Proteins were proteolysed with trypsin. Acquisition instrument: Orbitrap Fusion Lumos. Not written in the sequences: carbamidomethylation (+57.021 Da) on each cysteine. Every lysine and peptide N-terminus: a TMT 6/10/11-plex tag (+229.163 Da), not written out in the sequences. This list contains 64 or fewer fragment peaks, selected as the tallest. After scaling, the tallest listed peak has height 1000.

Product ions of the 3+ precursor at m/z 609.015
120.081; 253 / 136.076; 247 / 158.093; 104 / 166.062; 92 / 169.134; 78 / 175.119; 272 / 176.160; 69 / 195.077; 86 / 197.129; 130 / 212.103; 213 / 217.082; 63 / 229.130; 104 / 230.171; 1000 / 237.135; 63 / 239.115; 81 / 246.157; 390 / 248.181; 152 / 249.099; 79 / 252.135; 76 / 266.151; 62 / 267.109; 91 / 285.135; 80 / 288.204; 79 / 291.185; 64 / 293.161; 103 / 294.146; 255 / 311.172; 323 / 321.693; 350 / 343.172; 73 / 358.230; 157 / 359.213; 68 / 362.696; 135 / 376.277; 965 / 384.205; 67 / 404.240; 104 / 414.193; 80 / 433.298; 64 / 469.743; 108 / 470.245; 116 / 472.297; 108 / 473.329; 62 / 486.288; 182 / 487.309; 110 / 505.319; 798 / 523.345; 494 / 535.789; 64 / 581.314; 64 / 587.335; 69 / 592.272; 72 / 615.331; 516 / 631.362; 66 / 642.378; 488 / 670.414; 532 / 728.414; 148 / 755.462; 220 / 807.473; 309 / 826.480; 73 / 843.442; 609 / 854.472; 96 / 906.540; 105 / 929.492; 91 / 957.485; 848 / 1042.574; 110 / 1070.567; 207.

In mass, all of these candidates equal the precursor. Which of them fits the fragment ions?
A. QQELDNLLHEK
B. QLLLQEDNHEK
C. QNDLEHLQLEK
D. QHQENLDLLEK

Final answer: A, QQELDNLLHEK. Number of matched b and y ions: 12 for A, 5 for B, 3 for C and 3 for D.

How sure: very strong, 99%
Annotation:
230.171,whole tag
376.277,y1
957.485,b6
505.319,y2
843.442,b5
615.331,b3
642.378,y3
321.693,y3++
755.462,y4
1070.567,b7
486.288,b2
358.230,b1
728.414,b4
1042.574,a7
487.309,y2-H2O
404.240,y8+++
929.492,a6
267.109,internal HE
239.115,internal HE-CO
249.099,internal HE-H2O
587.335,a3